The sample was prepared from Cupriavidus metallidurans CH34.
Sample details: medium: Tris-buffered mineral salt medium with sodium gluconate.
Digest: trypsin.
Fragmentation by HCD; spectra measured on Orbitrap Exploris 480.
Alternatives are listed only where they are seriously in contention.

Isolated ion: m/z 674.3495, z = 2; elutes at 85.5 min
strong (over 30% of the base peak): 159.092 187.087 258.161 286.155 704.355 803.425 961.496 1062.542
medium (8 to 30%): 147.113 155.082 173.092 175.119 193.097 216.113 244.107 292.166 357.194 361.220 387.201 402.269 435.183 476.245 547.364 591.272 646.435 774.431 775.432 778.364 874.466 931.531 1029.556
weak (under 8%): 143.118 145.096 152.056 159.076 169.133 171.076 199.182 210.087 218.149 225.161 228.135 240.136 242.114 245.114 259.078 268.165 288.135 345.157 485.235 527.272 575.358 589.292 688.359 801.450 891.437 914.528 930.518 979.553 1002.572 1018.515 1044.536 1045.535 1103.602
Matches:
1. VWTSAVLDDVSR [0.99]
Chemical formula: C59H94N16O20
Calculated mass: 1346.6830 Da
Error: +1.1 ppm
Matched intensity: 52%
Bonds covered: 9 of 11
Source protein: Succinylglutamate desuccinylase/aspartoacylase-family protein (Rmet_3605, Q1LH99)
Protein positions: 108-119
Protein's organism: Cupriavidus metallidurans
Observed mass: 1346.684 Da
Order not shown by the fragments: V1-W2, V10-S11
Fragment matches:
int(SA): 159.08
immonium W: 159.09
y1+: 175.12
a2+: 258.16
b2+: 286.16
int(WT): 288.14
y3+: 361.22
b3+: 387.20
y4+: 476.25
y5+: 591.27
y6+: 704.36
y7+: 803.43
y8+: 874.47
y9+: 961.50
y10-H2O+: 1044.54
y10-H2O+ isotope: 1045.54
y10+: 1062.54